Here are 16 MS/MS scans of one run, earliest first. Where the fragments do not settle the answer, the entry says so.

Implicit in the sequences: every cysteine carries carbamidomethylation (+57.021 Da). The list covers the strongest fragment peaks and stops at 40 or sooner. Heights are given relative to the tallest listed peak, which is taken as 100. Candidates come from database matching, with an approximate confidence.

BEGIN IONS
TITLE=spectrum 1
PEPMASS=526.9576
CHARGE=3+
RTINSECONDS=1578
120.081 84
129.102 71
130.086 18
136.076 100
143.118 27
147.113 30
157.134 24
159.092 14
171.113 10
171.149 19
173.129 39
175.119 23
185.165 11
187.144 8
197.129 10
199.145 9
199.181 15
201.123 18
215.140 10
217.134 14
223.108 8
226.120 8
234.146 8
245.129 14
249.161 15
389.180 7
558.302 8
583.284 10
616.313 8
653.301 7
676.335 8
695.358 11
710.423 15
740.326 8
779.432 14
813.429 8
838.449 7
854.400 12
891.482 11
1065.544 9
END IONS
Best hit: NKLEMIASENIVSK with an M+3 precursor (60%); alternatively something else (40%)
Fragment assignments:
mz,ion
129.102,y1-H2O
130.086,y1-NH3
147.113,y1
215.140,y4-NH3^2
226.120,b2-NH3
234.146,y2
616.313,b5

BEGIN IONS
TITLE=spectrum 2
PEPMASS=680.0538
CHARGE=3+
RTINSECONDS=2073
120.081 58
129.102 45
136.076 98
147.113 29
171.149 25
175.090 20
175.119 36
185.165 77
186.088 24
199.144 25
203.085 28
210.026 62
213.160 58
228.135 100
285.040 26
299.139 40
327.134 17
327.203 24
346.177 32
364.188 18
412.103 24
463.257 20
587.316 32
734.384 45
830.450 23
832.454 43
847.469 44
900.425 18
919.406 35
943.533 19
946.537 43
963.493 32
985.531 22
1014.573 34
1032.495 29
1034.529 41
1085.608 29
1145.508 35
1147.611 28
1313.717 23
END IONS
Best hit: INVVGQIDLAALNQSTRPK with an M+1 precursor (90%)
Matched intensity: 25% | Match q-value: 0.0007 | Residues the ladder does not order: I1-N2, V4-I7, D8-L9, N13-P18
Fragment assignments:
mz,ion
129.102,y1-H2O
147.113,y1
228.135,b2
327.203,b3
830.450,y7
847.469,y16-NH3^2
943.533,y8
1014.573,y9
1085.608,y10
1313.717,y12

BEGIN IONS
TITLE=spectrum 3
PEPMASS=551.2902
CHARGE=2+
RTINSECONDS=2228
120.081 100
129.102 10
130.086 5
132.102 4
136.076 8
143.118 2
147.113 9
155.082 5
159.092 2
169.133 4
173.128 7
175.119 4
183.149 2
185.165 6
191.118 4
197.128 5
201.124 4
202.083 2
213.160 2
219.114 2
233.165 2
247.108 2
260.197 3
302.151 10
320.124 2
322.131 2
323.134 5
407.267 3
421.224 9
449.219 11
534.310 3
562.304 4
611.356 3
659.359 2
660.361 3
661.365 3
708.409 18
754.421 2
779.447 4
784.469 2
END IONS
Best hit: GDFAPGFFIK with an M+3 precursor (99%)
Matched intensity: 68% | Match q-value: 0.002 | Residues the ladder does not order: G1-F3, G6-F7
Fragment assignments:
mz,ion
120.081,imm(F)
129.102,y1-H2O
130.086,y1-NH3
147.113,y1
155.082,int. PG
191.118,int. FA-CO
219.114,int. FA
260.197,y2
302.151,int. PGF
320.124,b3
407.267,y3
449.219,int. PGFF
562.304,int. PGFFI
611.356,y5
708.409,y6
779.447,y7

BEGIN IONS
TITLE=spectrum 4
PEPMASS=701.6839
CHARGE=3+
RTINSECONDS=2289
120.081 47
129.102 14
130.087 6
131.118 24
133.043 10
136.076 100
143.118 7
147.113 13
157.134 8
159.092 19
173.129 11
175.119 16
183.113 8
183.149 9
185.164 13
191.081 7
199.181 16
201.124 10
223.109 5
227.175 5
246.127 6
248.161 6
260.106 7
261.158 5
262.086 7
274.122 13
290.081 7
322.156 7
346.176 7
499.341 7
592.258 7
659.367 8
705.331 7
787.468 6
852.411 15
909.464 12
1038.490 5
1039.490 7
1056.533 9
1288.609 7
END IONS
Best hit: ICESGGIVDLFSYCPVKR with an M+3 precursor (90%)
Matched intensity: 49% | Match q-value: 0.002 | Residues the ladder does not order: I1-C2, E3-L10, S12-Y13, P15-K17
Fragment assignments:
mz,ion
120.081,imm(F)
133.043,imm(C(cam))
136.076,imm(Y)
175.119,y1
246.127,a2
261.158,int. LF
262.086,int. CE-CO
274.122,b2
290.081,int. CE
499.341,y4
659.367,y5
909.464,y7
1056.533,y8

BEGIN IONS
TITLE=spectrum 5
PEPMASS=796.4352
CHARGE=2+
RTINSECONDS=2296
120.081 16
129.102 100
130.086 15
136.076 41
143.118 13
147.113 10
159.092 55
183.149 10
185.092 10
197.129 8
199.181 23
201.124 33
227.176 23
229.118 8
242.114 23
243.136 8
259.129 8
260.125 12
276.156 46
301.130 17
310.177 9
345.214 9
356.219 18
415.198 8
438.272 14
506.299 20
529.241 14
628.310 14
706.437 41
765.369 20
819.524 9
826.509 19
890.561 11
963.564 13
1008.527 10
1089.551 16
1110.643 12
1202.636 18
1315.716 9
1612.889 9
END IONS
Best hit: DIWNVHPINLIKE with an M+1 precursor (99%)
Matched intensity: 38% | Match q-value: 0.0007 | Residues the ladder does not order: D1-I2, P7-N9, K12-E13
Fragment assignments:
mz,ion
159.092,imm(W)
201.124,a2
229.118,b2
259.129,y2-NH3
276.156,y2
415.198,b3
438.272,int. PINL
529.241,b4
628.310,b5
765.369,b6
826.509,y7
963.564,y8
1089.551,b9
1202.636,b10
1315.716,b11

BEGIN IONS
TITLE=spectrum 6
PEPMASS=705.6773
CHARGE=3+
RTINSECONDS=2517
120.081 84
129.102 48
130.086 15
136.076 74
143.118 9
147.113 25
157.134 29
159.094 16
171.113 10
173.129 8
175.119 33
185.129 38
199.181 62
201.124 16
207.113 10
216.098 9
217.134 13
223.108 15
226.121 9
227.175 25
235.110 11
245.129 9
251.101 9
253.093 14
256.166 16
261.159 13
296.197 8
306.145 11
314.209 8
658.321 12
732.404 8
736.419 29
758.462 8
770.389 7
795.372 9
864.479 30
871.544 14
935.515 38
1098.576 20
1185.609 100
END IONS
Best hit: IAAYVHDLASMFHSFYNK with an M+1 precursor (90%)
Matched intensity: 41% | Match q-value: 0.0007 | Residues the ladder does not order: I1-A2, Y4-D7, L8-F12, S14-Y16
Fragment assignments:
mz,ion
120.081,imm(F)
129.102,y1-H2O
130.086,y1-NH3
136.076,imm(Y)
147.113,y1
157.134,a2
185.129,b2
256.166,b3
261.159,y2
306.145,int. AAY
658.321,y5
770.389,b7
795.372,y6

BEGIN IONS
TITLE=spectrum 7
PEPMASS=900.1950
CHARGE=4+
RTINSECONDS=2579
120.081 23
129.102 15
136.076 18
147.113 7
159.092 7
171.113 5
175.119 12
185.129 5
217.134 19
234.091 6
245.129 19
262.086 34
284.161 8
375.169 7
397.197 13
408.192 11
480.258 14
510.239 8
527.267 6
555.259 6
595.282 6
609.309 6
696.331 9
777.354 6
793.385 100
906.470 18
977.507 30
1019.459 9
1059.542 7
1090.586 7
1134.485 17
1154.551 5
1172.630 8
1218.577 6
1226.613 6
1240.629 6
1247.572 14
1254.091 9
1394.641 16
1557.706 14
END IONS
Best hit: TCIEAMAAALGHTQSLHTNALDEAIALPTDFSAR with an M+1 precursor (90%)
Matched intensity: 56% | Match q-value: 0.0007 | Residues the ladder does not order: T1-C2, E4-E23, F31-A33
Fragment assignments:
mz,ion
120.081,imm(F)
171.113,int. LG
175.119,y1
185.129,int. AL
234.091,a2
262.086,b2
375.169,b3
397.197,y7^2
480.258,y4
595.282,y5
696.331,y6
793.385,y7
906.470,y8
977.507,y9
1090.586,y10
1218.577,b23^2
1254.091,b24^2

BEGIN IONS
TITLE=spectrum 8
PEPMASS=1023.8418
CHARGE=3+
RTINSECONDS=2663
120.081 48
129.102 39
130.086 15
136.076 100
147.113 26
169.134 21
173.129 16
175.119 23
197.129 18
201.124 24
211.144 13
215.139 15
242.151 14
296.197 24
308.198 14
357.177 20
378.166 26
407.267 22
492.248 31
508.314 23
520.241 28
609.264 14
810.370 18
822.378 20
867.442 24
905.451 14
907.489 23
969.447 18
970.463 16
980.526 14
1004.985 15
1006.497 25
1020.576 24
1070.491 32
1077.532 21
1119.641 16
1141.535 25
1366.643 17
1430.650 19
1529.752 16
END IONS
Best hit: ADLGYPPLVTPSSQIVGTMATFNVM[Oxidation]TGER with an M+1 precursor (90%)
Matched intensity: 55% | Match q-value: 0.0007 | Residues the ladder does not order: A1-G4, P6-V16, G17-M19, N23-V24, M25-E28
Fragment assignments:
mz,ion
120.081,imm(F)
136.076,imm(Y)
175.119,y1
308.198,int. PPL
357.177,b4
407.267,int. PPLV
492.248,a5
508.314,int. PPLVT
520.241,b5
609.264,y5
822.378,y7
905.451,y8-CH4SO
969.447,y8
1006.497,y9-CH4SO
1070.491,y9
1077.532,y10-CH4SO
1141.535,y10
1366.643,y13-CH4SO
1430.650,y13

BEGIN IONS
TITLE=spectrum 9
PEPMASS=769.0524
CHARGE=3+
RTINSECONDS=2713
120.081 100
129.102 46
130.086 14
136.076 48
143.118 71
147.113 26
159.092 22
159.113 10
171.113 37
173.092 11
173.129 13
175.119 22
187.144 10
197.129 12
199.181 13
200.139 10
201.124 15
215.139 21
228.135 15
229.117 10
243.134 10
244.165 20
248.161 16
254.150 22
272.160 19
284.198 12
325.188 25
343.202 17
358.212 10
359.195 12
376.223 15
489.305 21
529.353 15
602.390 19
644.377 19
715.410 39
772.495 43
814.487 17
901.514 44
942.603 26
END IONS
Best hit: GLVDDNMEELSSISVADIIQR with an M+1 precursor (90%)
Matched intensity: 29% | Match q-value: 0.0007 | Residues the ladder does not order: G1-L2, V3-I13, I18-Q20
Fragment assignments:
mz,ion
143.118,a2
171.113,b2
175.119,y1
358.212,y6^2
529.353,y4
644.377,y5
715.410,y6
814.487,y7
901.514,y8

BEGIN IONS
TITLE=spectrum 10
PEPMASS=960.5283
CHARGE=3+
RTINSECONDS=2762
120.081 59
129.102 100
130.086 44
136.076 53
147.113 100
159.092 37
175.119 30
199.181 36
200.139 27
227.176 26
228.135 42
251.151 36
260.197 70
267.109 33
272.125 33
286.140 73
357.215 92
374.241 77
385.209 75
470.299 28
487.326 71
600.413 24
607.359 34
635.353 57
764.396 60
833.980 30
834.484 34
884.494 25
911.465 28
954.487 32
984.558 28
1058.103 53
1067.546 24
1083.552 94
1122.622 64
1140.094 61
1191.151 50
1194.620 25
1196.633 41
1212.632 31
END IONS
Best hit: IDGVLHEFSTIPGVRDDVTNIILNLK with an M+1 precursor (99%)
Matched intensity: 90% | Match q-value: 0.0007 | Residues the ladder does not order: I1-G3, S9-I11, P12-N20
Fragment assignments:
mz,ion
120.081,imm(F)
129.102,y1-H2O
130.086,y1-NH3
147.113,y1
199.181,int. II-CO
200.139,int. NI-CO
227.176,int. II
228.135,int. NI
251.151,int. LH
260.197,y2
267.109,int. HE
272.125,int. DGV
286.140,b3
357.215,y3-NH3
374.241,y3
385.209,b4
470.299,y4-NH3
487.326,y4
600.413,y5
607.359,a6
635.353,b6
764.396,b7
833.980,y15^2
834.484,y15^2 M+1
911.465,b8
984.558,y18^2
1058.103,y19^2
1083.552,b20^2
1122.622,y20^2
1140.094,b21^2
1191.151,y21^2
1194.620,b11-H2O
1196.633,b22^2
1212.632,b11

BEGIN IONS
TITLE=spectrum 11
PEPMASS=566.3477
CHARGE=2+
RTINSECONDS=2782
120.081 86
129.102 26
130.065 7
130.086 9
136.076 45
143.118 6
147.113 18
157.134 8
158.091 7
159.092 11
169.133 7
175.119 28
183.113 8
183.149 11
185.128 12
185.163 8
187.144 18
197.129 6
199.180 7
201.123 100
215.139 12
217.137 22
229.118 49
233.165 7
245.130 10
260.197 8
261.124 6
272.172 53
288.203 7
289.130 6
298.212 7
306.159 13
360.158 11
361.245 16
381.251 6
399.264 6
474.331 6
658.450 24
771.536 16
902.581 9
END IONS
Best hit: DLMIALITLK with an M+1 precursor (99%)
Matched intensity: 42% | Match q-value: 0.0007 | Residues the ladder does not order: D1-L2, A5-L6
Fragment assignments:
mz,ion
129.102,y1-H2O
130.086,y1-NH3
147.113,y1
201.123,a2
229.118,b2
260.197,y2
298.212,int. IAL
360.158,b3
361.245,y3
399.264,int. ALIT
474.331,y4
658.450,y6
771.536,y7
902.581,y8

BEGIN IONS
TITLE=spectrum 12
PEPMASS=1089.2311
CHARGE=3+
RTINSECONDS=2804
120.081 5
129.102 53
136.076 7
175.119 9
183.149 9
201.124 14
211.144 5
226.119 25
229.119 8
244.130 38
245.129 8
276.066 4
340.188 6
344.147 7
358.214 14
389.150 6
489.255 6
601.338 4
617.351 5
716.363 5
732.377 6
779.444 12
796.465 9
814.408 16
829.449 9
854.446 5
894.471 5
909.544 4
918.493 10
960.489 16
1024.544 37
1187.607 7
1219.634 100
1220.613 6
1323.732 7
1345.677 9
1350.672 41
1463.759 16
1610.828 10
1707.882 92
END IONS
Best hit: LPEPFLVLATQNPIEQEGTYPLPEAQVDR with an M+1 precursor (90%)
Matched intensity: 20% | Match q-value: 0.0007 | Residues the ladder does not order: L1-P2, P4-V7, A9-N12, P13-E17, G18-T19, P21-L22, P23-D28
Fragment assignments:
mz,ion
120.081,imm(F)
136.076,imm(Y)
175.119,y1
183.149,a2
211.144,b2
340.188,b3
796.465,b7
814.408,y7
909.544,b8
1024.544,y9
1187.607,y10
1323.732,b12
1345.677,y12

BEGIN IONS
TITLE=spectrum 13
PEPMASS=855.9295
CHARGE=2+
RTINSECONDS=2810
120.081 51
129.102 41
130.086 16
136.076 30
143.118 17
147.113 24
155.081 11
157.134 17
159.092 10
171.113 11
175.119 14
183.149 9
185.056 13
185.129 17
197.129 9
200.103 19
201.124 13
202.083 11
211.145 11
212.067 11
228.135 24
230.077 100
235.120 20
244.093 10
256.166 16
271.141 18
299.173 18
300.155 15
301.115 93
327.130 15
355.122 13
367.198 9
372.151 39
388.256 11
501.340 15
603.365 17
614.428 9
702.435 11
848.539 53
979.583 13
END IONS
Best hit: DENENLM[Oxidation]PHILAAVK with an M+1 precursor (85%); alternatively something else (15%)
Matched intensity: 19% | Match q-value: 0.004 | Residues the ladder does not order: D1-M7, P8-H9, A12-V14
Fragment assignments:
mz,ion
129.102,y1-H2O
130.086,y1-NH3
147.113,y1
388.256,y4
501.340,y5
614.428,y6
848.539,y8

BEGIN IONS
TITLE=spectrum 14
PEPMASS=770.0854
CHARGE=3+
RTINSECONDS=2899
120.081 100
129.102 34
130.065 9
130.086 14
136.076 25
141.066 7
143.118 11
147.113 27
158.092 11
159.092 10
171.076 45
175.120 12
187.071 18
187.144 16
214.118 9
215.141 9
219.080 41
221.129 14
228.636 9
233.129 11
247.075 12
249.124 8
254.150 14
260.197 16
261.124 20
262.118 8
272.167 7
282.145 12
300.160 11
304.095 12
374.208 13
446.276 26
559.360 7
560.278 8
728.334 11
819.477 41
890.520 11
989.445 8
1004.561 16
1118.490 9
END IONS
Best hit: EGLASLGLTTFGGVNAPYIWLK with an M+1 precursor (90%)
Matched intensity: 66% | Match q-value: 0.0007 | Residues the ladder does not order: E1-G2, L3-V14, P17-Y18
Fragment assignments:
mz,ion
120.081,imm(F)
129.102,y1-H2O
130.086,y1-NH3
136.076,imm(Y)
147.113,y1
159.092,imm(W)
187.071,b2
187.144,int. LT-CO
214.118,int. VN
215.141,int. LT
221.129,int. TF-CO
233.129,int. PY-CO
249.124,int. TF
260.197,y2
261.124,int. PY
262.118,int. FGG
282.145,b3-H2O
374.208,int. PYI
446.276,y3
559.360,y4
819.477,y6
890.520,y7
1004.561,y8

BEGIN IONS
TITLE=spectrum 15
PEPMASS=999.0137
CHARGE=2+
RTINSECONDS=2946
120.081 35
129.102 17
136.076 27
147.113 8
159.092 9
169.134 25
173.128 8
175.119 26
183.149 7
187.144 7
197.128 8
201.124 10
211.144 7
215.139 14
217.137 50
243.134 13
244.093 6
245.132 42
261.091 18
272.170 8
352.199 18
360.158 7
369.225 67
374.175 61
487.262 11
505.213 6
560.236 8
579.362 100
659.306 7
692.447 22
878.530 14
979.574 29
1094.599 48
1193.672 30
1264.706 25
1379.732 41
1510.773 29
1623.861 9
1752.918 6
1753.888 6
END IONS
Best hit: no peptide assigned

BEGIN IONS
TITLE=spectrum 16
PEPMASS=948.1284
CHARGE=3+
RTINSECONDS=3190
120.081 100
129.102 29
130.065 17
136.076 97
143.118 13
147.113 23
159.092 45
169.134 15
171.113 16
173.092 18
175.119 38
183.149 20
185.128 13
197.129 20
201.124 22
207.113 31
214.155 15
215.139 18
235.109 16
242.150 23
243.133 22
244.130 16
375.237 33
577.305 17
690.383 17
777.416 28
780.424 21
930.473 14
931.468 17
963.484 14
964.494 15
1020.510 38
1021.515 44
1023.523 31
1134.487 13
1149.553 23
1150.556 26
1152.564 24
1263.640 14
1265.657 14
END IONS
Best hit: SFGGGDAYASAFIYGLLEGWSLSDSLR with an M+3 precursor (90%)
Matched intensity: 65% | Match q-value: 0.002 | Residues the ladder does not order: S1-F2, G3-L17, S23-D24, S25-L26
Fragment assignments:
mz,ion
120.081,imm(F)
136.076,imm(Y)
143.118,int. GL-CO
159.092,imm(W)
171.113,int. GL
175.119,y1
201.124,int. SL
207.113,a2
215.139,int. LE-CO
235.109,b2
243.133,int. LE
375.237,y3
577.305,y5
690.383,y6
777.416,y7
963.484,y8
964.494,y8 M+1
1020.510,y9
1021.515,y9 M+1
1149.553,y10
1150.556,y10 M+1

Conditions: Peptides were generated by digestion with trypsin. Run on Q Exactive HF, fragmented with HCD.